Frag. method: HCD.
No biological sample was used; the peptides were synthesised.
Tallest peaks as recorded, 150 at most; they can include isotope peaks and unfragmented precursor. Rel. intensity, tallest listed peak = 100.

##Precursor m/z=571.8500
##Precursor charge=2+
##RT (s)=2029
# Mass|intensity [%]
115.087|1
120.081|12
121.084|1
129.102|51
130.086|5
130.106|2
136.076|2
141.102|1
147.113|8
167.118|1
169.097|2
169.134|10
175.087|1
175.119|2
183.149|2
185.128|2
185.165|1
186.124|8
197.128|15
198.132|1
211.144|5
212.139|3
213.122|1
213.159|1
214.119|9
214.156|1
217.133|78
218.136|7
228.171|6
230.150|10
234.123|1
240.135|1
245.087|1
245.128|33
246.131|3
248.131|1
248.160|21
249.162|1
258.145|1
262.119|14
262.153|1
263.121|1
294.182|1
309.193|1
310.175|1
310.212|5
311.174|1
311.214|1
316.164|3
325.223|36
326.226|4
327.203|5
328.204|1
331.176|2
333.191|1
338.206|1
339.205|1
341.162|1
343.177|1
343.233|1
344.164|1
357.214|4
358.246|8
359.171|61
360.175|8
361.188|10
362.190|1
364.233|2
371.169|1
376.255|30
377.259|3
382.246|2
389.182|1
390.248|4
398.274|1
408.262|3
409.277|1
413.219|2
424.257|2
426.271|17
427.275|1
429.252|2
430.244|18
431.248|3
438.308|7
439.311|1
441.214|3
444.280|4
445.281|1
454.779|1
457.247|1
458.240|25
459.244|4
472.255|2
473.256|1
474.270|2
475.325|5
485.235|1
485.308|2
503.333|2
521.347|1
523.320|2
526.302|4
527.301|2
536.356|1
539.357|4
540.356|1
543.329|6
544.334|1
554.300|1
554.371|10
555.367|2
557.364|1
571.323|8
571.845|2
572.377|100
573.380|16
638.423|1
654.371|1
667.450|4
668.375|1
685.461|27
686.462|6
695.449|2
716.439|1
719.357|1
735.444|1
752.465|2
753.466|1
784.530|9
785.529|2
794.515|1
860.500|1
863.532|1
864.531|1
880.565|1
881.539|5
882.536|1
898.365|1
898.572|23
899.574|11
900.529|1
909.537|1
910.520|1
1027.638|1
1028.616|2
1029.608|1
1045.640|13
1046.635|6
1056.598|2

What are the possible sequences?
1) PFNVLPVKTK (very strong, 99%)

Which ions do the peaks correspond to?
120.08 [immonium F], 121.08 [immonium F 13C], 129.10 [y1-H2O], 130.09 [y1-NH3], 130.11 [y1-H2O 13C], 147.11 [y1], 169.13 [int(PV-CO)], 183.15 [int(LP-CO)], 185.17 [int(VL-CO)], 186.12 [int(NV-CO)], 197.13 [int(PV)], 198.13 [int(PV) 13C], 211.14 [int(LP)], 213.16 [int(VL)], 214.12 [int(NV)], 217.13 [a2], 218.14 [a2 13C], 228.17 [int(VK)], 230.15 [y2-H2O], 234.12 [int(FN-CO)], 245.13 [b2], 246.13 [b2 13C], 248.16 [y2], 249.16 [y2 13C], 262.12 [int(FN)], 263.12 [int(FN) 13C], 310.21 [int(VLP)], 311.21 [int(VLP) 13C], 325.22 [int(PVK)], 326.23 [int(PVK) 13C], 327.20 [int(NVL)], 328.20 [int(NVL) 13C], 331.18 [a3], 341.16 [b3-H2O], 343.23 [y6 2+], 358.25 [y3-H2O], 359.17 [b3], 360.18 [b3 13C], 361.19 [int(FNV)], 362.19 [int(FNV) 13C], 376.26 [y3], 377.26 [y3 13C], 424.26 [int(NVLP)], 426.27 [int(PVKT)], 427.28 [int(PVKT) 13C], 430.24 [a4], 431.25 [a4 13C], 438.31 [int(LPVK)], 439.31 [int(LPVK) 13C], 441.21 [b4-NH3], 458.24 [b4], 459.24 [b4 13C], 474.27 [int(FNVL)], 475.33 [y4], 523.32 [y9 2+], 554.30 [b5-NH3], 554.37 [y5-H2O], 667.45 [y6-H2O], 668.38 [b6], 685.46 [y6], 686.46 [y6 13C], 784.53 [y7], 785.53 [y7 13C], 880.57 [y8-H2O], 881.54 [y8-NH3], 882.54 [y8-NH3 13C], 898.57 [y8], 899.57 [y8 13C], 1027.64 [y9-H2O], 1028.62 [y9-NH3], 1045.64 [y9], 1046.64 [y9 13C]